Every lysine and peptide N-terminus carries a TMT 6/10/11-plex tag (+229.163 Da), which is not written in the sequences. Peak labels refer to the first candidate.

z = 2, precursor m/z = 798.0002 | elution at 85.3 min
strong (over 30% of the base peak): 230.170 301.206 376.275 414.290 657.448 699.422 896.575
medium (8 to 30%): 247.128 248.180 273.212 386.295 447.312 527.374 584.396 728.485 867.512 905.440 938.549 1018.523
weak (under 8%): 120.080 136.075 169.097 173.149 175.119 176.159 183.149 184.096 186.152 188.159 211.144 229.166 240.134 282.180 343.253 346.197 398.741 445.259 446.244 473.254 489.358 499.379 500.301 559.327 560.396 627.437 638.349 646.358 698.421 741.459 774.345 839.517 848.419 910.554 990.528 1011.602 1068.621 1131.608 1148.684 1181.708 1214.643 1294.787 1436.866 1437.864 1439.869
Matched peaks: y1 at 376.275, y2 at 447.312, y3 at 560.396, y4 at 657.448, y5 at 728.485, y7 at 896.575, y8 at 1011.602, y9 at 1068.621, y10 at 1181.708, y11 at 1294.787, b1 at 301.206, b2 at 414.290, b3 at 527.374, b4 at 584.396, b5 at 699.422, b7 at 867.512, b8 at 938.549, b10 at 1148.684, a1 at 273.212, a2 at 386.295, a3 at 499.379, a7 at 839.517, a8 at 910.554, int PA at 169.097, int PI-CO at 183.149, int PI at 211.144, int PAA at 240.134, int API at 282.180, intact tag at 230.170
Possible sequences:
1) ALLGDPAAPIAK, 0.99
PTMs: only the fixed ones
Calculated mass: 1593.9860 Da
Mass error: -0.1 ppm
Bond coverage: 10 of 11
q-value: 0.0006
Measured neutral mass: 1593.986 Da
Residues whose order the peaks leave open: P6-A7

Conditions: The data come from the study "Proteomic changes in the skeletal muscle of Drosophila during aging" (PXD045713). Species: Drosophila melanogaster. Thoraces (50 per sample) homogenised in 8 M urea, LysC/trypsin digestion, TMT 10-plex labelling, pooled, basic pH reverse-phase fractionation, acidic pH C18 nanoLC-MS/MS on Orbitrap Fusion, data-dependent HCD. Conditions of this sample: run type: fraction series; strain: w1118; material: thorax (skeletal muscle), male; mixed conditions: age 1 week and 8 weeks; fraction: 3. Digestion protease: trypsin. MS2 spectra: HCD, acquired on Orbitrap Fusion.